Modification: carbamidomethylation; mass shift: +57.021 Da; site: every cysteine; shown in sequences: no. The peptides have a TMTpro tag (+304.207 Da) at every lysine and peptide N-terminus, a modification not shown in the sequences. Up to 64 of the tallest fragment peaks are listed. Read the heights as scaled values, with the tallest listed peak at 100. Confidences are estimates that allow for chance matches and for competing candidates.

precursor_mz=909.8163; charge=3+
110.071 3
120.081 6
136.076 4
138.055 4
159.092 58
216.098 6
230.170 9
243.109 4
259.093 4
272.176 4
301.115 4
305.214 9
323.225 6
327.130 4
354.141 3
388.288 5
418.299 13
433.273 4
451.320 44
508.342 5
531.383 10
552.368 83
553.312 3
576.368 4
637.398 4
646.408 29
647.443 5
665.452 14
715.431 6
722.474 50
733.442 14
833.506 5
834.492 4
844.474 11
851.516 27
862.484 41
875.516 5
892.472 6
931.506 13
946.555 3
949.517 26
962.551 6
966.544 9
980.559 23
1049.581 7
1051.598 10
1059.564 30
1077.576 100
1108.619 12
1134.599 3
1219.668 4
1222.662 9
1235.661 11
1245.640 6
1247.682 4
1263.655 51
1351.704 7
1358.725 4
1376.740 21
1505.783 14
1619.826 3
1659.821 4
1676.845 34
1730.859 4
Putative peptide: LLDSESQWLENGAEEGITK - 0.99
Mods: only the fixed ones
Monoisotopic mass: 2726.4260 Da
Precursor neutral mass: 2726.427 Da
Order taken from the database: none
Interpreted peaks: W immonium = 159.09, int SQ = 216.10, int NGA = 243.11, int EE = 259.09, int ENG = 301.12, whole tag = 305.21, b1 = 418.30, y1 = 451.32, b2 = 531.38, y2 = 552.37, b3 = 646.41, y3-H2O = 647.44, y3 = 665.45, b4-H2O = 715.43, y4 = 722.47, b4 = 733.44, y5-H2O = 833.51, y5-NH3 = 834.49, b5-H2O = 844.47, y5 = 851.52, b5 = 862.48, b6-H2O = 931.51, b6 = 949.52, y6-H2O = 962.55, y6 = 980.56, a7 = 1049.58, y7 = 1051.60, b7-H2O = 1059.56, b7 = 1077.58, y8 = 1108.62, y9 = 1222.66, a8 = 1235.66, b8-H2O = 1245.64, b8 = 1263.66, y10 = 1351.70, b9-H2O = 1358.73, b9 = 1376.74, b10 = 1505.78, b11 = 1619.83, b12-NH3 = 1659.82, b12 = 1676.85, b13-NH3 = 1730.86

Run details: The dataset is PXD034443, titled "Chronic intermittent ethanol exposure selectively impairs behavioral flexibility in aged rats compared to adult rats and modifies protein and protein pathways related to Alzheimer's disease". The sample was sourced from Rattus norvegicus. Experimental condition: material: hippocampus; time: young adult (8 weeks old at start); tmt mix: ethanol gavage and water gavage rats; fraction: 19. The proteins had been digested by trypsin. The mass spectrometer used for acquisition was Q Exactive HF.